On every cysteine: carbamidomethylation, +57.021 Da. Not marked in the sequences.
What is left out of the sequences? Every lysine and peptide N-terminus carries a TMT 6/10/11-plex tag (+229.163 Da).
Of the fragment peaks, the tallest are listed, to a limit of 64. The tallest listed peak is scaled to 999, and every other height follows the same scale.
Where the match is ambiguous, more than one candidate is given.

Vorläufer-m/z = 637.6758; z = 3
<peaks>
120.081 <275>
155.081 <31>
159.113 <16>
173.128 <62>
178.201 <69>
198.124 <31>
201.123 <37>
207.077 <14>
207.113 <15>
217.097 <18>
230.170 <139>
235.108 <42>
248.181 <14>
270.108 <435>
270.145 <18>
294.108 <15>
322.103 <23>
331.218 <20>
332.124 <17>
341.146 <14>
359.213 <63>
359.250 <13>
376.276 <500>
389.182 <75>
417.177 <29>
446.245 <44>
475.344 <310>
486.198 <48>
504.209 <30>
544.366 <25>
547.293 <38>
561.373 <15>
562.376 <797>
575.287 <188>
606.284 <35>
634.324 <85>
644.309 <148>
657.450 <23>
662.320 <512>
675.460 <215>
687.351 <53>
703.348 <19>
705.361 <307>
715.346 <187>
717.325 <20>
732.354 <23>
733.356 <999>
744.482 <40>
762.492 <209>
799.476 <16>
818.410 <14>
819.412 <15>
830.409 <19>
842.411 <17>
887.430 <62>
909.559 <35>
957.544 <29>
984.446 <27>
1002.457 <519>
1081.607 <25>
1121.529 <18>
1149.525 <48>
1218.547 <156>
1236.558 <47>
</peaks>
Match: ESESAPGDFSLSVK, probability 0.99
Mods: only the fixed ones | Calculated mass: 1910.0039 Da | Intensity explained: 92% | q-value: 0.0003 | Source protein: Growth factor receptor-bound protein 2 (Grb2, Q60631) | Location: 87-100 | Taxon: Mus musculus | Neutral mass: 1910.006 Da | Residues the ladder does not order: none
Fragment ions:
b5	733.356
y3	562.376
b8	1002.457
b4	662.320
y1	376.276
PGD internal	270.108
y2	475.344
a5	705.361
imm. F	120.081
y4	675.460
y5	762.492
b3	575.287
b5-H2O	715.346
b10-H2O	1218.547
b4-H2O	644.309
whole tag	230.170
a4	634.324
b1	359.213
SL-CO internal	173.128
b7	887.430
b9	1149.525
b10	1236.558
b2	446.245
FS internal	235.108
y5-H2O	744.482
a3	547.293
SL internal	201.123
y6	909.559
PG internal	155.081
PGDFS internal	504.209
PGDF internal	417.177
b8-H2O	984.446
y3-H2O	544.366
y8	1081.607
y4-H2O	657.450
a1	331.218
b6	830.409
a9	1121.529
FS-H2O internal	217.097
FS-CO internal	207.113
APGD internal	341.146
y1-NH3	359.250

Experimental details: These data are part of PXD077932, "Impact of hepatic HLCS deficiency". The sample originates from Mus musculus. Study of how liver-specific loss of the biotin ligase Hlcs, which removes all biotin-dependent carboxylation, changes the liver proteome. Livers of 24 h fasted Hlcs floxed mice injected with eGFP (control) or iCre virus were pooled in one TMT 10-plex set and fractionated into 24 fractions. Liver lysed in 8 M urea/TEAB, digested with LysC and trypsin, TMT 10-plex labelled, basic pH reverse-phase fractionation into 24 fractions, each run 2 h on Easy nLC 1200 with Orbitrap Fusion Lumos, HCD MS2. The sample: run type: fraction series; material: liver; genotype: Hlcs floxed; time: 24 h fasted; tmt mix: eGFP-injected control and iCre-injected Hlcs liver knockout; fraction: 15. Proteolysis was carried out with trypsin. Data were collected with HCD fragmentation on Orbitrap Fusion Lumos.